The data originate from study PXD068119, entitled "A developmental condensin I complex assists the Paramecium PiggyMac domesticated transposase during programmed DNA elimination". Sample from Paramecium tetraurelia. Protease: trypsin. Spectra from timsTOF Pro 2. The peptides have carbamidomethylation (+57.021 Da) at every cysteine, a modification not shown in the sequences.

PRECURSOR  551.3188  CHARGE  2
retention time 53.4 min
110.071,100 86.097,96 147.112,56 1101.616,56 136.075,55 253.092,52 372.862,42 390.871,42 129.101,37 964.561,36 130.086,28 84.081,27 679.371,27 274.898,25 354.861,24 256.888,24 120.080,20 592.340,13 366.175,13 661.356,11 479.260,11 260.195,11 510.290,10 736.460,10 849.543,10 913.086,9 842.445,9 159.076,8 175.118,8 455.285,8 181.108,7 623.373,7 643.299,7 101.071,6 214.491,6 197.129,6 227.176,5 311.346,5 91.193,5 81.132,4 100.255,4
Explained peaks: 147.112 y1; 260.195 y2; 510.290 y4; 623.373 y5; 736.460 y6; 849.543 y7; 964.561 y8; 253.092 b2; 366.175 b3; 479.260 b4; 592.340 b5; 679.371 b6; 842.445 b7; 129.101 y1-H2O; 130.086 y1-NH3; 661.356 b6-H2O; 227.176 int(IL); 455.285 int(DILL); 84.081 Imm-K-NH3; 86.097 Imm-L/I; 110.071 Imm-H; 136.075 Imm-Y
Putative peptide: HDILLSYLK (very high)
PTMs: none
Formula: C52H84N12O14
Calculated mass: 1100.6230 Da
Backbone bonds with an ion: 8 of 8
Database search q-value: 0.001
Protein match: Uncharacterized protein (GSPATT00033997001, A0C154)
Protein's organism: Paramecium tetraurelia
Precursor neutral mass: 1100.623 Da